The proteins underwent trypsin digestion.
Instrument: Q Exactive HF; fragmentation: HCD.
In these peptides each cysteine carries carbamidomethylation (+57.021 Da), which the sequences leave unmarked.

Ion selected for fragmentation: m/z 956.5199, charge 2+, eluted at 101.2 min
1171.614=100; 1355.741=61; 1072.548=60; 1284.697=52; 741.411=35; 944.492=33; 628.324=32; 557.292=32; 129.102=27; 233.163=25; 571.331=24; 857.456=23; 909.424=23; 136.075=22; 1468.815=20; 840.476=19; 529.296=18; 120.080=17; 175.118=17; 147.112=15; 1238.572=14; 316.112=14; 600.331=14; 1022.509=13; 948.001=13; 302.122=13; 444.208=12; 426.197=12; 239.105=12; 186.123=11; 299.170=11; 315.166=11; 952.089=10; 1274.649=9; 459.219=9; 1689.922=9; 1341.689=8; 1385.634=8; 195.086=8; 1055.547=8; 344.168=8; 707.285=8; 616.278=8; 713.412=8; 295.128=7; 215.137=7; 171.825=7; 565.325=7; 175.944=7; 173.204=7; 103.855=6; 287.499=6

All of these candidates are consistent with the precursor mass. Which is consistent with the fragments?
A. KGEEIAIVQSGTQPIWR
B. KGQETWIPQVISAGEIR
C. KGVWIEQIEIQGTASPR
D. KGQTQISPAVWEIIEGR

Final answer: A, KGEEIAIVQSGTQPIWR. Per candidate, the matched b and y ions number 17 for A, 2 for B, 4 for C and 2 for D.

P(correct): 0.99
Interpreted peaks: y10 (1171.614), y12 (1355.741), y9 (1072.548), y11 (1284.697), b7 (741.411), y8 (944.492), b6 (628.324), b5 (557.292), y4 (571.331), y7 (857.456), y13 (1468.815), b8 (840.476), a5 (529.296), y1 (175.118), internal GEE (316.112), a6 (600.331), p-NH3++ (948.001), b4 (444.208), b4-H2O (426.197), b2 (186.123), b3 (315.166), b13 (1341.689), y2-NH3 (344.168), a7 (713.412)